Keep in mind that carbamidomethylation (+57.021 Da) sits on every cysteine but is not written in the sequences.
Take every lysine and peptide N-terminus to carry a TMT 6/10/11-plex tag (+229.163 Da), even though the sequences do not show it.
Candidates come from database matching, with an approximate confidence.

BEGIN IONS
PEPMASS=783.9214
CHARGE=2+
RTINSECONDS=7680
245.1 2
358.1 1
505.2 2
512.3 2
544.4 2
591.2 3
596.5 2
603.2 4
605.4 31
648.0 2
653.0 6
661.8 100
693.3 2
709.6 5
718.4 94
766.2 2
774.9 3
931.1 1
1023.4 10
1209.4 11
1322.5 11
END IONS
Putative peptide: FQTSSNEWILL
Confidence: 0.90
Not ruled out: n/a
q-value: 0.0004
From protein: Aminopeptidase N (Anpep, P97449)
Protein positions: 611-621
Observed mass: 1565.828 Da
Termini: one end was not made by the enzyme
Order taken from the database: F1-Q2, T3-S4, S5-E7
Fragment matches: 245.1 [y2], 358.1 [y3], 505.2 [b2], 544.4 [y4], 693.3 [b4], 774.9 [precursor-H2O++], 1023.4 [b7], 1209.4 [b8], 1322.5 [b9]

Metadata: Taxonomy: Mus musculus. Gnotobiotic mice were colonized with a bacterial consortium, a fungal consortium, both, or kept germ-free to study how gut fungi change the host proteome. Jejunal tissue was analysed with TMT 6-plex labelling, with several samples mixed in each run. Sample conditions: material: jejunal tissue. For digestion, trypsin was used. Fragmentation: CID; instrument: Orbitrap Fusion Lumos. Expect fragment mass errors of up to 0.5 m/z.